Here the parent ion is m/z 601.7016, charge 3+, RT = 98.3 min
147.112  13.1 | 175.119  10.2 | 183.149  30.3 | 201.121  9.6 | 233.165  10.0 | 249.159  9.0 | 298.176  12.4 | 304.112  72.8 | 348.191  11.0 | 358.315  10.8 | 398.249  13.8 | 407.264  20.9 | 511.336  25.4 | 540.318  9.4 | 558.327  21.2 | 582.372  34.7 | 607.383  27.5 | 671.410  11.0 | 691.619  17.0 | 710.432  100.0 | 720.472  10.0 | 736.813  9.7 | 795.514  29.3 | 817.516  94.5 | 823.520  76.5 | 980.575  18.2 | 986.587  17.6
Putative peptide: RLQIAQLYPISIFIK
Certainty: very strong, 99%
Lower-ranked matches: n/a
Modifications: none
Bond coverage: 10 of 14
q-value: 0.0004
Residues the ladder does not order: R1-Q3, S11-I12, F13-I14
Identified fragments:
147.112  y1
298.176  internal PIS
348.191  internal SIF
398.249  b3
407.264  y3
511.336  b4
558.327  internal PISIF
582.372  b5
607.383  y5
671.410  internal PISIFI
710.432  b6
720.472  y6
817.516  y7
823.520  b7
980.575  y8
986.587  b8

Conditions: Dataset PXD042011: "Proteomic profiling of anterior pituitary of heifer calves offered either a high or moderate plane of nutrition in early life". The sample under study is from Bos taurus. Sample details: material: anterior pituitary; time: 21 weeks of age. Proteins were cut into peptides with trypsin. Recorded with HCD fragmentation (instrument: Q Exactive HF).